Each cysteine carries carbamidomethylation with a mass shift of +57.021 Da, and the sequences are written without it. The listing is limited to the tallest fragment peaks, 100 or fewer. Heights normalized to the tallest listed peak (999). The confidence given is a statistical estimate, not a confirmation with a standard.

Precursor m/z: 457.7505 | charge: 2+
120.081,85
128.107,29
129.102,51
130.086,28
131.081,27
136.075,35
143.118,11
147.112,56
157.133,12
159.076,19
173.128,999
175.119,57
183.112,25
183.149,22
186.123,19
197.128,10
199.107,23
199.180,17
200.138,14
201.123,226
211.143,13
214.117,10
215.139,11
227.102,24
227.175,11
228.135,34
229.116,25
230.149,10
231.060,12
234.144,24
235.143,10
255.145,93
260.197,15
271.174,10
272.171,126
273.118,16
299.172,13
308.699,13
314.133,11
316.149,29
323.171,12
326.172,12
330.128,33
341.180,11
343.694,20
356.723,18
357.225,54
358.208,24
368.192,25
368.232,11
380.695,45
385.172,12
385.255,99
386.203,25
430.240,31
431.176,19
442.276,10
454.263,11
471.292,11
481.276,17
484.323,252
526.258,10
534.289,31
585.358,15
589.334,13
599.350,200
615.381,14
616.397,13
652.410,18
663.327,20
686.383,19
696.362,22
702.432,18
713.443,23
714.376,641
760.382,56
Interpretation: SLDDVLPR
P(correct): 99%
Calculated mass: 913.4869 Da
Share of listed intensity explained: 70%
Bonds covered: 6 of 7
Protein match: Bifunctional lysine-specific demethylase and histidyl-hydroxylase (AXG93_3271s1430, A0A176VMV2)
Species: Marchantia polymorpha
Residues the ladder does not order: S1-L2
Annotation: 173.128 [a2] | 175.119 [y1] | 183.112 [b2-H2O] | 183.149 [internal LP-CO] | 201.123 [b2] | 211.143 [internal LP] | 229.116 [internal LD] | 231.060 [internal DD] | 255.145 [y2-NH3] | 272.171 [y2] | 316.149 [b3] | 330.128 [internal DDV] | 368.232 [y3-NH3] | 385.255 [y3] | 431.176 [b4] | 484.323 [y4] | 599.350 [y5] | 696.362 [y6-H2O] | 714.376 [y6]

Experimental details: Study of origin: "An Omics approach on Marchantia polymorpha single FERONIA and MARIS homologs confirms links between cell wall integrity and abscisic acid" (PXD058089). Origin (species): Marchantia polymorpha. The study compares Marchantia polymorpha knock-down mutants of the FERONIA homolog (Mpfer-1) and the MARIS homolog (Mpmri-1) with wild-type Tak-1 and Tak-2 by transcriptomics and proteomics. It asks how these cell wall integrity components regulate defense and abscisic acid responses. Experimental condition: run type: fraction series; material: thallus with rhizoids; pooled conditions: Tak-1, Tak-2, Mpfer-1, Mpmri-1; extract: strong cation exchange fractionation; fraction: SCX fraction 5. The sample was digested using trypsin. For these measurements the instrument was Q Exactive Plus and fragmentation was done by HCD.